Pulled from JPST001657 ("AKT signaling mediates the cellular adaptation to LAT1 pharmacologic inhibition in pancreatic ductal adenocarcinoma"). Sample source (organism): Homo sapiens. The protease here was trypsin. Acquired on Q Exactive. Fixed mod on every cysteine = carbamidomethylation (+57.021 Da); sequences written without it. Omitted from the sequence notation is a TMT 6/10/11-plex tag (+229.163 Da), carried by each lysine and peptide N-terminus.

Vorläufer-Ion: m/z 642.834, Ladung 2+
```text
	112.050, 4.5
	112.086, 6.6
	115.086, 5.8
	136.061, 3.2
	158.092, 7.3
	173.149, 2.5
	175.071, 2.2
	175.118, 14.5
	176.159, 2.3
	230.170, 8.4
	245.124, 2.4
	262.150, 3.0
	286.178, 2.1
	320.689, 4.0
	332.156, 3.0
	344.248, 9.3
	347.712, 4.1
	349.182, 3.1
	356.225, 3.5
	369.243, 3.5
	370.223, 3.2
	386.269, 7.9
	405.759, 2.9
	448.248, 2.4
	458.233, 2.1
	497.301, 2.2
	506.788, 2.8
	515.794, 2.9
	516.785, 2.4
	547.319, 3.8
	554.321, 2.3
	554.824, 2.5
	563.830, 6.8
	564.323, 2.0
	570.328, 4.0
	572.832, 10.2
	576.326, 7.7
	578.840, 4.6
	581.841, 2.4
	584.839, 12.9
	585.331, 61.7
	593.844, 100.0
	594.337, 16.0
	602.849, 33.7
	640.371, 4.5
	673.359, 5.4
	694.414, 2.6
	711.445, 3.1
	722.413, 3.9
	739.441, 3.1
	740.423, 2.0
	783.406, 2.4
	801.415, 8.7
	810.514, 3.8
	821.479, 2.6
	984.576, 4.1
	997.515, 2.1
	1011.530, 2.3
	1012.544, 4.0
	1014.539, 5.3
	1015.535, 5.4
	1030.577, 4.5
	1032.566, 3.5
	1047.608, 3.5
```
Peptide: RQGS(ph)VVSSR, 0.99
Formula: C46[13C]4H91N17[15N]O19P
Backbone bonds with an ion: 6 of 8
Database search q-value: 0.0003
From protein: FERM domain-containing protein 8 (FRMD8, Q9BZ67)
Species: Homo sapiens
Measured neutral mass: 1283.653 Da
Peak annotations:
```text
	112.050, 4.5 "unknown"
	112.086, 6.6 "R-NH3 immonium"
	115.086, 5.8 "unknown"
	136.061, 3.2 "unknown"
	158.092, 7.3 "y_1-NH3"
	173.149, 2.5 "unknown"
	175.071, 2.2 "unknown"
	175.118, 14.5 "y_1"
	176.159, 2.3 "unknown"
	230.170, 8.4 "intact tag"
	245.124, 2.4 "y_2-NH3"
	262.150, 3.0 "y_2"
	286.178, 2.1 "unknown"
	320.689, 4.0 "b_4-H3PO4++"
	332.156, 3.0 "y_3-NH3"
	344.248, 9.3 "unknown"
	347.712, 4.1 "unknown"
	349.182, 3.1 "y_3"
	356.225, 3.5 "unknown"
	369.243, 3.5 "unknown"
	370.223, 3.2 "b_5-H3PO4++"
	386.269, 7.9 "b_1"
	405.759, 2.9 "unknown"
	448.248, 2.4 "y_4"
	458.233, 2.1 "unknown"
	497.301, 2.2 "b_2-NH3"
	506.788, 2.8 "b_8-H3PO4++"
	515.794, 2.9 "unknown"
	516.785, 2.4 "unknown"
	547.319, 3.8 "y_5"
	554.321, 2.3 "b_3-NH3"
	554.824, 2.5 "unknown"
	563.830, 6.8 "unknown"
	564.323, 2.0 "unknown"
	570.328, 4.0 "unknown"
	572.832, 10.2 "unknown"
	576.326, 7.7 "unknown"
	578.840, 4.6 "unknown"
	581.841, 2.4 "unknown"
	584.839, 12.9 "unknown"
	585.331, 61.7 "unknown"
	593.844, 100.0 "parent-H3PO4++"
	594.337, 16.0 "unknown"
	602.849, 33.7 "unknown"
	640.371, 4.5 "b_4-H3PO4"
	673.359, 5.4 "y_7-H3PO4"
	694.414, 2.6 "unknown"
	711.445, 3.1 "unknown"
	722.413, 3.9 "unknown"
	739.441, 3.1 "b_5-H3PO4"
	740.423, 2.0 "unknown"
	783.406, 2.4 "unknown"
	801.415, 8.7 "y_8-H3PO4"
	810.514, 3.8 "unknown"
	821.479, 2.6 "unknown"
	984.576, 4.1 "unknown"
	997.515, 2.1 "unknown"
	1011.530, 2.3 "unknown"
	1012.544, 4.0 "unknown"
	1014.539, 5.3 "unknown"
	1015.535, 5.4 "unknown"
	1030.577, 4.5 "unknown"
	1032.566, 3.5 "unknown"
	1047.608, 3.5 "unknown"
```